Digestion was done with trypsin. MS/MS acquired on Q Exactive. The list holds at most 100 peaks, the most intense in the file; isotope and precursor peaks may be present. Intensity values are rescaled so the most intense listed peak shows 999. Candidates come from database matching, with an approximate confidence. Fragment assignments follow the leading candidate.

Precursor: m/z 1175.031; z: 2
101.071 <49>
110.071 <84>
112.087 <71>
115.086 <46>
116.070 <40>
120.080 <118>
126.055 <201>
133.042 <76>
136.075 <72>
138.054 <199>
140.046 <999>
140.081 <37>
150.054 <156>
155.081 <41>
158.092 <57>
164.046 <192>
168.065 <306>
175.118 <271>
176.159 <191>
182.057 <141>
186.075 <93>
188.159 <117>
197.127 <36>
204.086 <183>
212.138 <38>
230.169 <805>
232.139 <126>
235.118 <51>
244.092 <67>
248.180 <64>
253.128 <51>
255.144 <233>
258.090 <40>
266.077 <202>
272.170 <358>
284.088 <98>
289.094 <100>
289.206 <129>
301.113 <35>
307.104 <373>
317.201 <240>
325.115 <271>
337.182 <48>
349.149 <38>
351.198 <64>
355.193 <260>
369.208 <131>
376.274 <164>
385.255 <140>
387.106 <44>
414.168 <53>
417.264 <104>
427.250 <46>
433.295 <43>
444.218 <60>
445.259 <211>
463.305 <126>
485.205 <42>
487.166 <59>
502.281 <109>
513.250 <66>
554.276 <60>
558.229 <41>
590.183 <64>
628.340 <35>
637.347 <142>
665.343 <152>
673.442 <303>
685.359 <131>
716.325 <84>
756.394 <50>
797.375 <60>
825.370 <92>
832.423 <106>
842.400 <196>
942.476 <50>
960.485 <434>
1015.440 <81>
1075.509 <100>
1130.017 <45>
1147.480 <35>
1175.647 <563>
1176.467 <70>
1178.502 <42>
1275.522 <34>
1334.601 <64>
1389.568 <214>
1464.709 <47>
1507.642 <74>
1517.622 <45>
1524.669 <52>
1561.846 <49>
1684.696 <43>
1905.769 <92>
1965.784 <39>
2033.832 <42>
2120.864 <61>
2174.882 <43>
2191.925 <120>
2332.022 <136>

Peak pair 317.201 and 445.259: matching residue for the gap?
The interval measures 128.058 and matches glutamine (Q), residue mass 128.059.

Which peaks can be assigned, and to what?
175.118 y(1), 272.170 y(2), 385.255 y(3), 628.340 y(5), 685.359 y(6), 832.423 y(7), 960.485 y(8), 1075.509 y(9), 1334.601 y(11), 1524.669 y(12), 1684.696 y(13), 317.201 b(1), 445.259 b(2), 502.281 b(3), 665.343 b(4), 825.370 b(5), 1015.440 b(6), 1389.568 b(9), 1517.622 b(10), 158.092 y(1)-17, 255.144 y(2)-17, 942.476 y(8)-18, 1507.642 y(12)-17, 427.250 b(2)-18, 289.206 a(1), 417.264 a(2), 637.347 a(4), 797.375 a(5), 301.113 GNE internal, 349.149 QGY internal, 101.071 imm Q, 112.087 imm R-17, 120.080 imm F, 133.042 imm C(cam), 136.075 imm Y, 230.169 intact tag

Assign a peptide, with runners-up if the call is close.
1) [+229.1629]-SQGYC[+57.0215]W[+3.9949]C[+57.0215]VDQFGNEIPR 0.90